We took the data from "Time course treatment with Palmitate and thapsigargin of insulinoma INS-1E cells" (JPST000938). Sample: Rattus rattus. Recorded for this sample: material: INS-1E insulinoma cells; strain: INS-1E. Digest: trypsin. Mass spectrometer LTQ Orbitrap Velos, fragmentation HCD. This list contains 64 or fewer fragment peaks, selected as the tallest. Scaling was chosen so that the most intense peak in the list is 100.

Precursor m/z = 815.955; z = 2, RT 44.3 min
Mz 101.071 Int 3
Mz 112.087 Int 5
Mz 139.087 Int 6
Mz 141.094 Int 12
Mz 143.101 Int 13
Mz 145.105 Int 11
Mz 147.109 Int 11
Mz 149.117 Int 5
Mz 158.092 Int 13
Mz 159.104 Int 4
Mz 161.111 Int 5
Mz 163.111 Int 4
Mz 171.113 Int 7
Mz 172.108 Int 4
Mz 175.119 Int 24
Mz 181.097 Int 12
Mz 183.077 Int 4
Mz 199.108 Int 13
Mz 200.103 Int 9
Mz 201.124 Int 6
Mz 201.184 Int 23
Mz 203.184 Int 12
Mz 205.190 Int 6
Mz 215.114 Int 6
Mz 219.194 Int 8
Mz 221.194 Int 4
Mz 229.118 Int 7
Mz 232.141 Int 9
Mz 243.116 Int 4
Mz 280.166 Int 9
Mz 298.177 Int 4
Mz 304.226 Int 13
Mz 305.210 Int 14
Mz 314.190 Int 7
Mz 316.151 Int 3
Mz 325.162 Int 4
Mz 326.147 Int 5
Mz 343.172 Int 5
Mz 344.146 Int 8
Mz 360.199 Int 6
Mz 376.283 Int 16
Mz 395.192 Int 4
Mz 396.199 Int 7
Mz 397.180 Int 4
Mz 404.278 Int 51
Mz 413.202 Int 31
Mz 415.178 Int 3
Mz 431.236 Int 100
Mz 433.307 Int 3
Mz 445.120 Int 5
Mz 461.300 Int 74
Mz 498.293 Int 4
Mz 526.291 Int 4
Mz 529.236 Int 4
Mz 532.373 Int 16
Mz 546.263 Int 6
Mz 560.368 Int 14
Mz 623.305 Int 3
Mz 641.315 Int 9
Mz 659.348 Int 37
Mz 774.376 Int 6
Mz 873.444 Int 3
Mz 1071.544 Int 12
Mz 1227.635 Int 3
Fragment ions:
ion	m/z
y1 +R	175.119
y2 +G	232.141
y3 +Q	360.199
y4 +A	431.236
y5 +D	546.263
y6 +L	659.348
y7 +D	774.376
y8 +V	873.444
y10 +PT	1071.544
y12 +GV	1227.635
b1 +(itraq8)-V	404.278
b2 +G	461.300
b3 +V	560.368
y1-NH3	158.092
y2-NH3	215.114
y3-NH3	343.172
y5-NH3	529.236
a1	376.283
a2	433.307
a3	532.373
internal PT-CO	171.113
internal AQ-CO	172.108
internal PT-H2O	181.097
internal PT	199.108
internal AQ	200.103
internal TV	201.124
internal DL	229.118
internal VPT-H2O	280.166
internal VPT	298.177
internal TVD	316.151
internal DLD	344.146
internal PTVD	413.202
internal DLDA	415.178
internal PTVDL	526.291
internal PTVDLD	641.315
immonium Q	101.071
immonium R-NH3	112.087
tag ion	305.210
Suggested sequence: (itraq8)-VGVPTVDLDAQGR
Estimated probability: 99%
Next best: none in contention
PTMs: an iTRAQ 8-plex tag on the N-terminus; Matched intensity: 75%; Source protein: RNA helicase aquarius (Aqr, A6HP79)